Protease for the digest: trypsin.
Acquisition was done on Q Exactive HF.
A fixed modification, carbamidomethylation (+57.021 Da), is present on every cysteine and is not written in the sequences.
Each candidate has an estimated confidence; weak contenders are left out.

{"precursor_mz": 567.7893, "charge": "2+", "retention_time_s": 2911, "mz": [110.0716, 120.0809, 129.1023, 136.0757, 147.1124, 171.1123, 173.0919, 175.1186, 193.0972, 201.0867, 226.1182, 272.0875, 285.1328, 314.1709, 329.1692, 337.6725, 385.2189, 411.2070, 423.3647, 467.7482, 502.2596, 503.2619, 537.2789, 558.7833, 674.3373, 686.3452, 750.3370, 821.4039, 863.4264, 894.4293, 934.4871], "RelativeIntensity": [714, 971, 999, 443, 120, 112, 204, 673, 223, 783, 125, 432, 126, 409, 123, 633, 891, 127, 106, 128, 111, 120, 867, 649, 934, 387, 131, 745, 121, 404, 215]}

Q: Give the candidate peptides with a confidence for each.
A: EALFHTFNR - 0.99

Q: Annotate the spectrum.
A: 120.0809 is imm. F, 674.3373 is y5, 537.2789 is y4, 201.0867 is b2, 821.4039 is y6, 110.0716 is imm. H, 175.1186 is y1, 558.7833 is precursor-H2O²⁺, 337.6725 is y5²⁺, 314.1709 is b3, 934.4871 is y7, 173.0919 is a2, 467.7482 is y7²⁺, 411.2070 is y6²⁺, 285.1328 is internal FH, 503.2619 is y8²⁺

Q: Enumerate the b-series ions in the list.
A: b2 and b3.